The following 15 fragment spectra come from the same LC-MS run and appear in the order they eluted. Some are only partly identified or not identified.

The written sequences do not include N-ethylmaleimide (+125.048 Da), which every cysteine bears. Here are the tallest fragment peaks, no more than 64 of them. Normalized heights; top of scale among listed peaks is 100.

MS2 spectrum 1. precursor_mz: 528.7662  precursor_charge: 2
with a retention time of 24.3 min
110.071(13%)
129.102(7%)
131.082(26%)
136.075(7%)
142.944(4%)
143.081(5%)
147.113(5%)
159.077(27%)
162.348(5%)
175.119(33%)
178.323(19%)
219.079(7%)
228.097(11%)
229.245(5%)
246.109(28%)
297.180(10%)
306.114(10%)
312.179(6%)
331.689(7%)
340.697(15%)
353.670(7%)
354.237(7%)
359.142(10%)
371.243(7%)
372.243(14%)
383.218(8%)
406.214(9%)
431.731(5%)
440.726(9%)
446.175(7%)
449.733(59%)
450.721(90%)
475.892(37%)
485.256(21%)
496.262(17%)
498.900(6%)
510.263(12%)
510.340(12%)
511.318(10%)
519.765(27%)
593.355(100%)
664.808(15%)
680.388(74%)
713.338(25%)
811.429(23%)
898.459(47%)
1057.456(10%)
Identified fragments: 593.355 y5 | 680.388 y6 | 449.733 y8²⁺ | 898.459 y8 | 175.119 y1 | 246.109 b3 | 519.765 prec-H2O²⁺ | 159.077 b2 | 131.082 a2 | 811.429 y7 | 485.256 y9²⁺ | 340.697 y6²⁺ | 110.071 imm. H | 228.097 b3-H2O | 359.142 b4-H2O | 306.114 int SMS | 297.180 y5²⁺ | 406.214 y7²⁺ | 440.726 y8-H2O²⁺ | 383.218 y3 | 331.689 y6-H2O²⁺ | 219.079 int SM | 446.175 b5-H2O | 312.179 y2
Candidate sequences:
1) SASMSPLAHR, very strong
Precursor mass error: -0.3 ppm
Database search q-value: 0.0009

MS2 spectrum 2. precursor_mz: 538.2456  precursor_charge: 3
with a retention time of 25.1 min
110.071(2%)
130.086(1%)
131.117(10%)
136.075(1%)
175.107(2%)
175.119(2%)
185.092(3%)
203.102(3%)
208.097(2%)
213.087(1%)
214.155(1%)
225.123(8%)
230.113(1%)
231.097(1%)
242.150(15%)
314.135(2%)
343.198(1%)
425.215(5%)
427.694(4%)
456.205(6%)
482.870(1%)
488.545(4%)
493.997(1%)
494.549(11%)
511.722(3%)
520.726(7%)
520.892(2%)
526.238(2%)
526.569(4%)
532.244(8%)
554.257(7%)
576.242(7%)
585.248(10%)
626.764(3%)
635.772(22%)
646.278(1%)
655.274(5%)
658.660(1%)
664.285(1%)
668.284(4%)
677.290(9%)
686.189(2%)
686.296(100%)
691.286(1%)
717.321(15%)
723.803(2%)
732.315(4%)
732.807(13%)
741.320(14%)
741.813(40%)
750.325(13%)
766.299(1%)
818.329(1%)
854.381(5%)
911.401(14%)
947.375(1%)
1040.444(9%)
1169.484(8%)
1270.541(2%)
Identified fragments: 686.296 y11²⁺ | 741.813 y12-NH3²⁺ | 635.772 y10²⁺ | 242.150 b2 | 717.321 y5 | 741.320 y12-H2O²⁺ | 911.401 y7 | 750.325 y12²⁺ | 585.248 y9²⁺ | 1040.444 y8 | 677.290 y11-H2O²⁺ | 225.123 b2-NH3 | 532.244 prec-H2O³⁺ | 1169.484 y9 | 520.726 y8²⁺ | 554.257 y4 | 576.242 y9-H2O²⁺ | 456.205 y7²⁺ | 854.381 y6 | 425.215 y3 | 427.694 y6²⁺ | 185.092 int TT-H2O | 203.102 int TT | 511.722 y8-H2O²⁺ | 626.764 y10-H2O²⁺ | 1270.541 y10 | 110.071 imm. H | 175.119 y1 | 175.107 int TT-CO | 231.097 int TE | 214.155 a2 | 136.075 imm. Y | 343.198 b3 | 213.087 int TE-H2O | 230.113 int QT
Candidate sequences:
1) IQTTEEGHYESYR, very strong
Precursor mass error: -1.0 ppm
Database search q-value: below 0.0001

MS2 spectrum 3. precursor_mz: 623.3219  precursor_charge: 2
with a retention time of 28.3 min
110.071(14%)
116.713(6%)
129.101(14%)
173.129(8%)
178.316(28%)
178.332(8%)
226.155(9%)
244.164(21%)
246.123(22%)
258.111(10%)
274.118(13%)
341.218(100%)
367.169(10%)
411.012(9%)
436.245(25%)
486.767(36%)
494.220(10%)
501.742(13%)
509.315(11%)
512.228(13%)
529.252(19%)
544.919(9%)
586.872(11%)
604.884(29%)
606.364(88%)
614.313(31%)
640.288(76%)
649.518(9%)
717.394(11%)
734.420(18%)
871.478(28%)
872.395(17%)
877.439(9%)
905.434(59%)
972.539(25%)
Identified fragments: 341.218 y3 | 606.364 y6 | 640.288 b5 | 905.434 b8 | 486.767 y9²⁺ | 614.313 prec-H2O²⁺ | 871.478 y8 | 436.245 y8²⁺ | 972.539 y9 | 246.123 a2 | 244.164 y2 | 734.420 y7 | 129.101 y1-H2O | 110.071 imm. H | 501.742 b9²⁺ | 274.118 b2 | 512.228 b4 | 509.315 y5 | 717.394 y7-NH3 | 494.220 b4-H2O | 877.439 a8 | 226.155 y2-H2O
Candidate sequences:
1) SWTHQPPAPPK, very strong
Precursor mass error: -0.8 ppm
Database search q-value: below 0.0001
From protein: Uncharacterized protein (FGENESH: predicted gene_14.134, A0A0K3CP07)

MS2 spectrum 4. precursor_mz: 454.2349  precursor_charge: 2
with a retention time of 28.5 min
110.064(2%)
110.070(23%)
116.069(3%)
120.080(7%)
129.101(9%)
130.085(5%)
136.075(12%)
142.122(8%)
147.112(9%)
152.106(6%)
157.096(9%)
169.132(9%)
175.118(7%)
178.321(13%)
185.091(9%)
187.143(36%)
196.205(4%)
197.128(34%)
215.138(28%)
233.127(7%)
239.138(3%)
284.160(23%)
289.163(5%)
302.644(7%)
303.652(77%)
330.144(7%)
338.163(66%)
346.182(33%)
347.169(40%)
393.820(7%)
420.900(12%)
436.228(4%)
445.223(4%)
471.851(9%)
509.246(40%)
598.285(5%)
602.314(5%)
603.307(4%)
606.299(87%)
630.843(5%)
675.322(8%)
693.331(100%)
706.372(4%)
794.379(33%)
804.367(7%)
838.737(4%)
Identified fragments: 693.331 y7 | 606.299 y6 | 303.652 y6²⁺ | 338.163 y7-H2O²⁺ | 347.169 y7²⁺ | 509.246 y5 | 187.143 a2 | 197.128 b2-H2O | 346.182 y4 | 794.379 y8 | 215.138 b2 | 284.160 b3-H2O | 136.075 imm. Y | 185.091 int SP | 157.096 int SP-CO | 675.322 y7-H2O | 175.118 y1 | 289.163 y3
Candidate sequences:
1) LTSPYGGGR, very strong
Precursor mass error: -0.8 ppm
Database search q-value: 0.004

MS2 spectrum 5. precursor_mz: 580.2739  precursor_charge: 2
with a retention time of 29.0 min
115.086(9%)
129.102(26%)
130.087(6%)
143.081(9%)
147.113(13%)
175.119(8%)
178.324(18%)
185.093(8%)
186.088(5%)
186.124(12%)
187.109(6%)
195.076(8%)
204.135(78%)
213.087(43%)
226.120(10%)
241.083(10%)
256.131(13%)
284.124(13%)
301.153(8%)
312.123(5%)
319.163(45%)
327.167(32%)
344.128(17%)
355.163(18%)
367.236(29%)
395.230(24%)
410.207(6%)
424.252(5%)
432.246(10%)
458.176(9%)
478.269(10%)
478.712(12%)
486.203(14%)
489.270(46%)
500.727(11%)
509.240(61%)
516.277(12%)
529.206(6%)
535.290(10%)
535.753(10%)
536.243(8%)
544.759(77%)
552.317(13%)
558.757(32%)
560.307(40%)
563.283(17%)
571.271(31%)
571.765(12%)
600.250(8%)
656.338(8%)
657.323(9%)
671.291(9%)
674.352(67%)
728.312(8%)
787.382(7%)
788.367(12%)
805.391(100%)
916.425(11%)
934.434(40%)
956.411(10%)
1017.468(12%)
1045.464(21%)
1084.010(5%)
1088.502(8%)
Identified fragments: 805.391 y8 | 204.135 y2 | 544.759 y11²⁺ | 674.352 y7 | 509.240 y10²⁺ | 489.270 y5 | 319.163 y3 | 213.087 int T[-18.0106]E | 560.307 y6 | 934.434 y9 | 327.167 a4 | 571.271 prec-H2O²⁺ | 129.102 y1-H2O | 355.163 b4 | 344.128 int T[-18.0106]EM | 486.203 b5 | 147.113 y1 | 284.124 int AT[-18.0106]E | 186.124 y2-H2O | 571.765 prec-NH3²⁺ | 788.367 y8-NH3 | 1017.468 y10 | 916.425 y9-H2O | 500.727 y10-NH3²⁺ | 535.753 y11-H2O²⁺ | 432.246 y4 | 226.120 b3 | 956.411 b10 | 115.086 a2 | 671.291 b7 | 143.081 b2 | 657.323 y7-NH3 | 1088.502 y11 | 536.243 y11-NH3²⁺ | 728.312 b8 | 185.093 int T[-18.0106]E-CO | 195.076 int T[-18.0106]E-H2O | 301.153 y3-H2O | 656.338 y7-H2O | 600.250 b6 | 787.382 y8-H2O | 130.087 y1-NH3 | 187.109 y2-NH3 | 186.088 int NA
Candidate sequences:
1) AAT[-18.0106]EMNAGLDGK, strong
Precursor mass error: -0.6 ppm
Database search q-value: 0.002

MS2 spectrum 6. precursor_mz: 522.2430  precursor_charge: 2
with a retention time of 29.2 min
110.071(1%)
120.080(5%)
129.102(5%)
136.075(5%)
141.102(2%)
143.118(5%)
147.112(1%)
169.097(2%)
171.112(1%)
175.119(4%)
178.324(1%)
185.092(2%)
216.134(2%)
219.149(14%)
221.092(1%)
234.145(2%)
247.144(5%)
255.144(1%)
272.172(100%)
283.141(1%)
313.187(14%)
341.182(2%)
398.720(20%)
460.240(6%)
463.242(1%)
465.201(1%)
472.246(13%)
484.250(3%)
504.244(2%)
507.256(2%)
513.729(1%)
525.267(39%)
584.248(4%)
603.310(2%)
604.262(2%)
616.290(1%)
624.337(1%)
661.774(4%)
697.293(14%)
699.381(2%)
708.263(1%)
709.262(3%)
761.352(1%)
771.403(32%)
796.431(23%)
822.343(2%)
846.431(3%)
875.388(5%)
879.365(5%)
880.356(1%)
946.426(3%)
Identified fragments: 460.240 y4 | 879.365 b8-H2O | 875.388 y7 | 129.102 y1-H2O | 584.248 b5 | 946.426 y8 | 234.145 y2 | 141.102 a2 | 169.097 b2 | 216.134 y2-H2O | 761.352 y6 | 283.141 b3 | 147.112 y1 | 255.144 a3 | 880.356 b8-NH3 | 465.201 y8-NH3²⁺ | 513.729 prec-NH3²⁺
Candidate sequences:
1) PANWDPESK, strong
Precursor mass error: -0.5 ppm
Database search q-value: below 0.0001

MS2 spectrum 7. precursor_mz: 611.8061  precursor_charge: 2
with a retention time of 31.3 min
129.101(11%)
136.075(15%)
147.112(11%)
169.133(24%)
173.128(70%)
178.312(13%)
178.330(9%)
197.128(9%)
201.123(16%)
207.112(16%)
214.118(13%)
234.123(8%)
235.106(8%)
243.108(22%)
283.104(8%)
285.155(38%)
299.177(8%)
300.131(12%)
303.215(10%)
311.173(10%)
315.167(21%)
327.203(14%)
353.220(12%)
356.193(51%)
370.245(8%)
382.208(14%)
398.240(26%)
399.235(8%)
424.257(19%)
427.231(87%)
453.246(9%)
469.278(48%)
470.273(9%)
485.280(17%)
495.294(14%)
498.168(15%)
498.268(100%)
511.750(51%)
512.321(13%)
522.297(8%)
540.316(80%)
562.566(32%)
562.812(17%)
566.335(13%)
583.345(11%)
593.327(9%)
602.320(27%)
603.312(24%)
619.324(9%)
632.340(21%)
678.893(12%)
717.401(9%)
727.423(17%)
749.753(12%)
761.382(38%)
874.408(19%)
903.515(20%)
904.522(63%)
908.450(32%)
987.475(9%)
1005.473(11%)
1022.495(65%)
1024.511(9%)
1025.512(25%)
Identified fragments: 173.128 a2 | 1022.495 y8 | 511.750 y8²⁺ | 761.382 y6 | 908.450 y7 | 632.340 y5 | 315.167 b3 | 485.280 y4-H2O | 201.123 b2 | 1005.473 y8-NH3 | 129.101 y1-H2O | 147.112 y1 | 303.215 y2
Candidate sequences:
1) SINFEEAERK, very strong
Precursor mass error: -1.1 ppm
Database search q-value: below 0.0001

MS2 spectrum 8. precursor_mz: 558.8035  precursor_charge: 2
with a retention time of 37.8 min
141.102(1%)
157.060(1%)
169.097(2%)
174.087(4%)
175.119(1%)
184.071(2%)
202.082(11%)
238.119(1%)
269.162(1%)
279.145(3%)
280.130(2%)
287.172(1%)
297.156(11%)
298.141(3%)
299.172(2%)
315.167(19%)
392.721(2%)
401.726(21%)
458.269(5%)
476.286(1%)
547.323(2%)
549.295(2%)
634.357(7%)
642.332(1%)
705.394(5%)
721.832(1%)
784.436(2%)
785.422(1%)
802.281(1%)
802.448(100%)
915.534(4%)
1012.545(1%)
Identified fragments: 802.448 y8 | 401.726 y8²⁺ | 315.167 b3 | 202.082 b2 | 297.156 b3-H2O | 634.357 y6 | 458.269 y9²⁺ | 705.394 y7 | 174.087 a2 | 915.534 y9 | 298.141 b3-NH3 | 392.721 y8-H2O²⁺ | 547.323 y5 | 169.097 int PA | 784.436 y8-H2O | 184.071 b2-H2O | 175.119 y1 | 476.286 y4 | 141.102 int PA-CO | 785.422 y8-NH3 | 287.172 a3
Candidate sequences:
1) NSLPASATSLR, very strong
Precursor mass error: -0.9 ppm
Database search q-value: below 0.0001

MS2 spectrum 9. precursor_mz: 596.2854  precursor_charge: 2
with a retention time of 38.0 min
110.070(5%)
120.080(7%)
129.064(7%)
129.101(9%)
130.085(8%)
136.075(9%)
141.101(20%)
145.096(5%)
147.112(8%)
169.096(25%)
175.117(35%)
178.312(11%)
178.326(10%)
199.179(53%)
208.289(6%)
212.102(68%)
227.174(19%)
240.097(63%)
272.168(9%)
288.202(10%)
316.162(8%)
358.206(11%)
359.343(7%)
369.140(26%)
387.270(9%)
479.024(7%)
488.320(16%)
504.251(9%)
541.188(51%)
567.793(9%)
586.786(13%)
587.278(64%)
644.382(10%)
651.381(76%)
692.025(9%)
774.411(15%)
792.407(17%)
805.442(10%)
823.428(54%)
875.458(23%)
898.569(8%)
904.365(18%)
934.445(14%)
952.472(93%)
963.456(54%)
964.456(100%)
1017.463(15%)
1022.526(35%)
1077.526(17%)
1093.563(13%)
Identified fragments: 952.472 y8 | 651.381 y5 | 212.102 a2 | 587.278 prec-H2O²⁺ | 240.097 b2 | 823.428 y7 | 541.188 b5 | 175.117 y1 | 369.140 b3 | 904.365 b8 | 488.320 y4 | 288.202 y2 | 387.270 y3 | 136.075 imm. Y
Candidate sequences:
1) QE[-18.0106]EGDYTVLR, strong
Precursor mass error: -0.4 ppm
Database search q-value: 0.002

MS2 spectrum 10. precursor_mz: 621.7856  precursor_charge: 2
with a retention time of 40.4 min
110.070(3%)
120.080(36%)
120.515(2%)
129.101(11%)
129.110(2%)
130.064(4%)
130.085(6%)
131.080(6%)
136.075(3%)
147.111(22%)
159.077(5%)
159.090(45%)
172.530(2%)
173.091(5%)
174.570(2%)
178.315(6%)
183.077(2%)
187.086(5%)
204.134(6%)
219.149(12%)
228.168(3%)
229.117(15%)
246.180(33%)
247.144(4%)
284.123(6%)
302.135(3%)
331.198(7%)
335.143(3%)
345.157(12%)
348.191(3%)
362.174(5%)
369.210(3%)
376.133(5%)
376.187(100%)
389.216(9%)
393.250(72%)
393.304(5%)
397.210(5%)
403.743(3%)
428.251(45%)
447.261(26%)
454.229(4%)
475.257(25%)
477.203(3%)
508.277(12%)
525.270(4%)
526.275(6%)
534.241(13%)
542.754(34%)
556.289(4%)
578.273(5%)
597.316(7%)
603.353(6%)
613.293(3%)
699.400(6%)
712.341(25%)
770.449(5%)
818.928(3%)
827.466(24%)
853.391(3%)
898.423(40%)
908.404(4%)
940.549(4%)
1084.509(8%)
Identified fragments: 159.090 imm. W | 898.423 y8 | 542.754 y9²⁺ | 712.341 y7 | 147.111 y1 | 534.241 y9-NH3²⁺ | 345.157 b3 | 389.216 y4 | 1084.509 y9 | 597.316 y6 | 204.134 y2 | 526.275 y5 | 131.080 a2 | 130.085 y1-NH3 | 578.273 y10²⁺ | 159.077 b2 | 110.070 imm. H
Candidate sequences:
1) SAWWDAHNAGK, very strong
Precursor mass error: -0.9 ppm
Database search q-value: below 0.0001

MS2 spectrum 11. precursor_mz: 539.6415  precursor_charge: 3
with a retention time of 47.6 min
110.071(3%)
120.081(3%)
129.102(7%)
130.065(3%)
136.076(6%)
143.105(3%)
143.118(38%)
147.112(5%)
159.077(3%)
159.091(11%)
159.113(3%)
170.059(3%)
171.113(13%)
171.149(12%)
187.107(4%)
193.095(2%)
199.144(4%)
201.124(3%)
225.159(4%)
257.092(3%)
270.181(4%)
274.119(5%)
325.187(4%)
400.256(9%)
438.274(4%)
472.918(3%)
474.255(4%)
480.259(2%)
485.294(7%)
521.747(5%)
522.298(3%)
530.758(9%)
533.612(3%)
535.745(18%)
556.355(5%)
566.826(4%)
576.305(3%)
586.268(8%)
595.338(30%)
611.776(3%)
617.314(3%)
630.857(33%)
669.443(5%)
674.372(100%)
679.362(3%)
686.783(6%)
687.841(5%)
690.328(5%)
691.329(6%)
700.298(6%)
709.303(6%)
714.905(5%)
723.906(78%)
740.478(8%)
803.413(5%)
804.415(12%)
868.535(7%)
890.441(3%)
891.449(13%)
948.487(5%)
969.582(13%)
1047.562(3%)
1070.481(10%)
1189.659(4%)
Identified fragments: 674.372 y13²⁺ | 723.906 y14²⁺ | 143.118 a2 | 630.857 y12²⁺ | 595.338 y11²⁺ | 969.582 y9 | 171.113 b2 | 400.256 y4 | 740.478 y7 | 868.535 y8 | 485.294 y9²⁺ | 129.102 y1-H2O | 136.076 imm. Y | 147.112 y1 | 556.355 y5 | 669.443 y6 | 714.905 y14-H2O²⁺ | 270.181 b3 | 566.826 y10²⁺ | 187.107 int VS | 1189.659 y11 | 159.113 int VS-CO | 159.077 int SA
Candidate sequences:
1) GIVSAGYTQALRPGVK, very strong
Precursor mass error: -1.2 ppm
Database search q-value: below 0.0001

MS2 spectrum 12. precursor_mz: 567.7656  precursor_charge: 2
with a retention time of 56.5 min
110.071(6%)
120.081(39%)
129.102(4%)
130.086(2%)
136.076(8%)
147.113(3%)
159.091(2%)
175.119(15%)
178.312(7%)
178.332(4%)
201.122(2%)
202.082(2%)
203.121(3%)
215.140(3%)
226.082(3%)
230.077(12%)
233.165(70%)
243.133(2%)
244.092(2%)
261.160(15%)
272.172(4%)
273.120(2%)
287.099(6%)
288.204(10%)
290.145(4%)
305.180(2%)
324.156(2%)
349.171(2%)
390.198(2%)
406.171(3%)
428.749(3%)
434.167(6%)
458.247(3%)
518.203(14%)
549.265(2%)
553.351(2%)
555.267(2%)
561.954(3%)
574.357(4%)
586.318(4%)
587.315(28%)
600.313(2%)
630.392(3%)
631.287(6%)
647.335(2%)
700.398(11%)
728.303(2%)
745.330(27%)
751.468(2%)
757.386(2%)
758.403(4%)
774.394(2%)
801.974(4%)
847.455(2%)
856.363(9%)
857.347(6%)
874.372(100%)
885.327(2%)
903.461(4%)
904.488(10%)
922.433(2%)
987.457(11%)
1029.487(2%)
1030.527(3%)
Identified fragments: 874.372 y6 | 233.165 a2 | 120.081 imm. F | 745.330 y5 | 261.160 b2 | 175.119 y1 | 518.203 y3 | 987.457 y7 | 856.363 y6-H2O | 857.347 y6-NH3 | 631.287 y4 | 290.145 y2 | 215.140 int IE-CO | 226.082 int EN-H2O | 390.198 b3 | 244.092 int EN | 243.133 int IE | 728.303 y5-NH3 | 273.120 y2-NH3
Candidate sequences:
1) FIENICDR, very strong
Precursor mass error: -0.8 ppm
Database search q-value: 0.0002

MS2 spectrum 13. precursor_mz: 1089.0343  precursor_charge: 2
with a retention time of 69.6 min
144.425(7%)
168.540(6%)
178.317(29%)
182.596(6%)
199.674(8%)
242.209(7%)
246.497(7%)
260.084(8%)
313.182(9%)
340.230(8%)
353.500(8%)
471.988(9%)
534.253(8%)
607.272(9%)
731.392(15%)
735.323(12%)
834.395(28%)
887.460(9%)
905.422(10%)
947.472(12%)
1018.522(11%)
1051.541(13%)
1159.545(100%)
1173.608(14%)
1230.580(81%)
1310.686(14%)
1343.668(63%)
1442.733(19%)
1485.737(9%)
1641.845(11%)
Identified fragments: 1159.545 y11 | 1230.580 y12 | 1343.668 y13 | 834.395 b8 | 1442.733 y14 | 731.392 y7 | 735.323 b7 | 947.472 b9 | 1018.522 b10 | 1641.845 y16 | 607.272 b6
Candidate sequences:
1) YSGDLAQVIAPSEN[+0.9840]GDEIAVK, strong
Precursor mass error: +0.2 ppm
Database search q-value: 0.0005

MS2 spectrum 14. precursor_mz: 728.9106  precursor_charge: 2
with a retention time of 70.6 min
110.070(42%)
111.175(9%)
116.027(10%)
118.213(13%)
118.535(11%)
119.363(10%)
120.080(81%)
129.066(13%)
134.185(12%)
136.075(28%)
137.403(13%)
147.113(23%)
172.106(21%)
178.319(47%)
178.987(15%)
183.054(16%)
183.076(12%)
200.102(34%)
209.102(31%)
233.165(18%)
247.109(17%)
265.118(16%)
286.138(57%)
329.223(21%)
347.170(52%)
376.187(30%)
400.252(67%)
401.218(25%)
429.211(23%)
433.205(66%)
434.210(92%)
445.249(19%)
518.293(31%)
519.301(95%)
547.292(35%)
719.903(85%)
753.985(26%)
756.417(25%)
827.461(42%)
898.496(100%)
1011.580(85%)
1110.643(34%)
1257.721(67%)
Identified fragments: 898.496 y9 | 719.903 prec-H2O²⁺ | 1011.580 y10 | 120.080 imm. F | 1257.721 y12 | 400.252 y4 | 347.170 b3 | 827.461 y8 | 1110.643 y11 | 200.102 b2 | 756.417 y7 | 429.211 b4-NH3 | 147.113 y1 | 172.106 a2 | 183.076 b2-NH3
Candidate sequences:
1) QAFVLAAQN[+0.9840]IPGVK, weak
2) QAFVLAAQ[+0.9840]NIPGVK, weak

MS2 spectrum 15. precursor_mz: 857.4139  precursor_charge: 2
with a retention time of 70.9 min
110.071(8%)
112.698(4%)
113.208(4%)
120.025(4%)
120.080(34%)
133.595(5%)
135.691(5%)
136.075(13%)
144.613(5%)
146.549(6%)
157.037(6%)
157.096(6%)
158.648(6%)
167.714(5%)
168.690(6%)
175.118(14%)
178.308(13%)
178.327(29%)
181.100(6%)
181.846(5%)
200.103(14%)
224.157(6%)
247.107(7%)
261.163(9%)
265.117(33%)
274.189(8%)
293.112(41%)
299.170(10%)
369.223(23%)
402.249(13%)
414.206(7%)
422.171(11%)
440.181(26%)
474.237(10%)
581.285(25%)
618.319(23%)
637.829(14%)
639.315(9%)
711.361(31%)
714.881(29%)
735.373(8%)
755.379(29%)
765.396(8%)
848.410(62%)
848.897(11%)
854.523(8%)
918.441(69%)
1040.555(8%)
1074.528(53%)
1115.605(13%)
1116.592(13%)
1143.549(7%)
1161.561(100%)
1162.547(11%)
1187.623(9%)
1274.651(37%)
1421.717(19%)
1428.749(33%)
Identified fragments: 1161.561 y10 | 918.441 y7 | 848.410 prec-H2O²⁺ | 1074.528 y9 | 293.112 b2 | 1274.651 y11 | 120.080 imm. F | 265.117 a2 | 711.361 y12²⁺ | 755.379 y6 | 440.181 b3 | 581.285 y10²⁺ | 618.319 y5 | 1421.717 y12 | 175.118 y1 | 637.829 y11²⁺ | 402.249 y3 | 136.075 imm. Y | 848.897 prec-NH3²⁺ | 422.171 b3-H2O | 110.071 imm. H | 1143.549 y10-H2O | 157.096 int GV
Candidate sequences:
1) EYFLSGVYHSELNR, very strong
Precursor mass error: -1.5 ppm
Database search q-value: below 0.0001

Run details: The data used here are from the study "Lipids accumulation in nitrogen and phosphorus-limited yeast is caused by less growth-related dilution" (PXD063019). Species in the dataset: Yarrowia lipolytica and Rhodotorula toruloides. Conditions of this sample: strain: IFO0880; material: cells; method: label-free data-dependent acquisition, Orbitrap Fusion Lumos. The peptides result from digestion with trypsin. The spectra were recorded with HCD fragmentation.